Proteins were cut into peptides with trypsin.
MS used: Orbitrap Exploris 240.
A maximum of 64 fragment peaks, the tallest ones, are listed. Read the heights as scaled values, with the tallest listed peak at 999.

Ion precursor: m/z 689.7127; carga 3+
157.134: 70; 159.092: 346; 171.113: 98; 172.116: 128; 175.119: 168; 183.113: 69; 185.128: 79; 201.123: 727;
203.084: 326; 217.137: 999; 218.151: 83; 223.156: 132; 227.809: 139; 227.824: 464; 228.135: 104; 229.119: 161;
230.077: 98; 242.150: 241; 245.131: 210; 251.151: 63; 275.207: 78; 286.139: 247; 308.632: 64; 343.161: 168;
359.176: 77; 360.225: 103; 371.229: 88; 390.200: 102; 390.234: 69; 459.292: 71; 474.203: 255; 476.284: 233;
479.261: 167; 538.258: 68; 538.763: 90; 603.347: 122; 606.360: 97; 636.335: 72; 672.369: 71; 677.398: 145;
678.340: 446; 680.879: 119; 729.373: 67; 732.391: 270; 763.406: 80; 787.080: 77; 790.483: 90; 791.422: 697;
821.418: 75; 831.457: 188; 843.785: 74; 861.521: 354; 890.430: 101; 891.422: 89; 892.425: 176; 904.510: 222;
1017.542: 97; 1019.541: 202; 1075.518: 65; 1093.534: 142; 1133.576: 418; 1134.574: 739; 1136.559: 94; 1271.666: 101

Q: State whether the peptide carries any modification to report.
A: No modification to report.

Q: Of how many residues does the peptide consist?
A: It contains 21 residues.

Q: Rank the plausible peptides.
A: HIVEPTSGNTGIALAFVAAAK (0.99)

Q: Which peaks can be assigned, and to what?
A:
y2	218.151
y4	360.225
y5	459.292
y6	606.360
y7	677.398
y8	790.483
y9	861.521
b2	251.151
b4	479.261
b8	821.418
b11	1093.534
y2-NH3	201.123
b11-H2O	1075.518
b11-H2O++	538.258
a2	223.156
GIA internal	242.150
PTS internal	286.139
PTSG internal	343.161
b11-H2O++ 13C	538.763

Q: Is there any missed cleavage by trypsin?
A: Count: 0.

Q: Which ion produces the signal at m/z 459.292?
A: mz=459.292; ion=y5; description=the last 5 residues (VAAAK), charge 1+

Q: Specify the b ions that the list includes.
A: b2, b4, b8 and b11.